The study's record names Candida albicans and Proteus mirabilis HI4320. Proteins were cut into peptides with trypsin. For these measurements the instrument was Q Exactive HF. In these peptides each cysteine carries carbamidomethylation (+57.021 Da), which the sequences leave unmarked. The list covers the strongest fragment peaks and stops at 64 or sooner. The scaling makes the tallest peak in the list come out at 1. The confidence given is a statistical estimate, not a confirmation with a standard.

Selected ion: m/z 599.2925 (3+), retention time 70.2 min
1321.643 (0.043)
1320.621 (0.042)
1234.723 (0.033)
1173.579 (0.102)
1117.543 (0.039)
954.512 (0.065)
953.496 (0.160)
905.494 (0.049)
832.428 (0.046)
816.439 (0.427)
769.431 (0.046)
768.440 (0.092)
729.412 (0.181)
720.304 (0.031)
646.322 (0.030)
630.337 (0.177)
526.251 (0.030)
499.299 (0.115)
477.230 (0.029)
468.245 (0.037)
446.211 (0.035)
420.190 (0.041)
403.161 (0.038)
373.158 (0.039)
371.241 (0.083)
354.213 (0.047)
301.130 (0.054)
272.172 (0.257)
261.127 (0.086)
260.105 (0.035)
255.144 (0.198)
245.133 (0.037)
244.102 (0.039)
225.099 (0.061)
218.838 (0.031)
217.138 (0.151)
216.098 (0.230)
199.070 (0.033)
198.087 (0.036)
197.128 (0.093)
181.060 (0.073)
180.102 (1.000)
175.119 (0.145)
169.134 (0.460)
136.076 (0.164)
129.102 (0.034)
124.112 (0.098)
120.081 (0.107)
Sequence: LM(+15.99)SQFGYHSVMQVPR (99%)
Modifications: oxidation on M2
Chemical formula: C79H122N22O22S2
Bonds covered: 10 of 14
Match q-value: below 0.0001
Protein match: Large ribosomal subunit protein uL5 (rplE, B4F1J6)
Order taken from the database: L1-M2, S3-F5, G6-Y7
Fragment matches:
1321.643 (0.043) "none"
1320.621 (0.042) "none"
1234.723 (0.033) "none"
1173.579 (0.102) "y10"
1117.543 (0.039) "none"
954.512 (0.065) "none"
953.496 (0.160) "y8"
905.494 (0.049) "none"
832.428 (0.046) "none"
816.439 (0.427) "y7"
769.431 (0.046) "none"
768.440 (0.092) "none"
729.412 (0.181) "y6"
720.304 (0.031) "none"
646.322 (0.030) "none"
630.337 (0.177) "y5"
526.251 (0.030) "none"
499.299 (0.115) "y4"
477.230 (0.029) "none"
468.245 (0.037) "y8-H2O 2+"
446.211 (0.035) "none"
420.190 (0.041) "int SQFG"
403.161 (0.038) "none"
373.158 (0.039) "none"
371.241 (0.083) "y3"
354.213 (0.047) "y3-NH3"
301.130 (0.054) "int YH"
272.172 (0.257) "y2"
261.127 (0.086) "b2"
260.105 (0.035) "int MQ"
255.144 (0.198) "y2-NH3"
245.133 (0.037) "none"
244.102 (0.039) "none"
225.099 (0.061) "int HS"
218.838 (0.031) "none"
217.138 (0.151) "none"
216.098 (0.230) "int SQ"
199.070 (0.033) "none"
198.087 (0.036) "int SQ-H2O"
197.128 (0.093) "b2-CH4SO"
181.060 (0.073) "none"
180.102 (1.000) "none"
175.119 (0.145) "y1"
169.134 (0.460) "none"
136.076 (0.164) "imm Y"
129.102 (0.034) "none"
124.112 (0.098) "none"
120.081 (0.107) "imm F"